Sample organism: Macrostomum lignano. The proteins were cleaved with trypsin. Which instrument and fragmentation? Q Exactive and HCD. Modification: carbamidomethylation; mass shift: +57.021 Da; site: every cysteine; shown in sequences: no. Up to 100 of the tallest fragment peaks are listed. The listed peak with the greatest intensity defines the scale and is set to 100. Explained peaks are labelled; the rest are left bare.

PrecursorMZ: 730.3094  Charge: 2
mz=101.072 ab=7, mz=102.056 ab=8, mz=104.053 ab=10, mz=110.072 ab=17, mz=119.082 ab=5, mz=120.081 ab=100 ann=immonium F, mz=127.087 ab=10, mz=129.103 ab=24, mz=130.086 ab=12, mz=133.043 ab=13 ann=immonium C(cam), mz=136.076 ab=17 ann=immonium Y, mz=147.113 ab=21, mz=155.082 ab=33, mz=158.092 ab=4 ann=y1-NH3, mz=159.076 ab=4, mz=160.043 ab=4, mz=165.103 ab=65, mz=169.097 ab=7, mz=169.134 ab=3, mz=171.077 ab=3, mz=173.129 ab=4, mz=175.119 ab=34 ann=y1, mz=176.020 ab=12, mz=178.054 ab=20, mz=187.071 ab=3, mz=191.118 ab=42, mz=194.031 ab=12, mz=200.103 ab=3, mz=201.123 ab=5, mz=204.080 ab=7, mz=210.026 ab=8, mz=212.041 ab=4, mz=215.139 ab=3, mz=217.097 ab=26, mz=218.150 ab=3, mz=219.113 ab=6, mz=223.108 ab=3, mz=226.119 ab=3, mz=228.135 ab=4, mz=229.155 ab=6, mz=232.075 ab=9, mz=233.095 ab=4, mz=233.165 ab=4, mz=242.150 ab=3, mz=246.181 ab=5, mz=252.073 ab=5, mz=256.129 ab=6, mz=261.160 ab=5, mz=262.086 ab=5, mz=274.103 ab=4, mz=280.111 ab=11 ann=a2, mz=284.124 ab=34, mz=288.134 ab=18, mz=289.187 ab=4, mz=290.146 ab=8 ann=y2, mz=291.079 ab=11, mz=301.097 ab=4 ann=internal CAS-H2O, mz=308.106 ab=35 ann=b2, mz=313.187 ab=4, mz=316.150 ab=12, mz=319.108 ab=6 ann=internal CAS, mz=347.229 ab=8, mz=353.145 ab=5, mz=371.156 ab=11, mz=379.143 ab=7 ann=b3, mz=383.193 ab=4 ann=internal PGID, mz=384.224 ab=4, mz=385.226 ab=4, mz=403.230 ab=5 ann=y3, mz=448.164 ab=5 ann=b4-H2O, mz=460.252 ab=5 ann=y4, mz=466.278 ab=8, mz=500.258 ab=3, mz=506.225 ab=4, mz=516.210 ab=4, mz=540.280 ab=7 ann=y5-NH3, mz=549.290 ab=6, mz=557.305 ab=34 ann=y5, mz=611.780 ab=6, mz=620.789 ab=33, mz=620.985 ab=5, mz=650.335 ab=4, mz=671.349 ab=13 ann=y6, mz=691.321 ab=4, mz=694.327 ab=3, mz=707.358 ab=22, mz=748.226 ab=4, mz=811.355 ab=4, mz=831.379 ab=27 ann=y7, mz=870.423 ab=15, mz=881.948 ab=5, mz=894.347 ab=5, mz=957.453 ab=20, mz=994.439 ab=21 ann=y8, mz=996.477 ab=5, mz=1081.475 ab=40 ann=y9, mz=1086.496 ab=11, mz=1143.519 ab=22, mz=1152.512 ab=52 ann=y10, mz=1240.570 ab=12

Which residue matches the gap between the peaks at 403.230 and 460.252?
Between the peaks lies a gap of 57.022, matching glycine (G), for which the residue mass is 57.021.

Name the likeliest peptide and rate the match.
FCASYCNPGIDR, probability 99%

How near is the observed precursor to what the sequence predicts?
That is an error of +1.5 ppm, since the calculated m/z is 730.3083.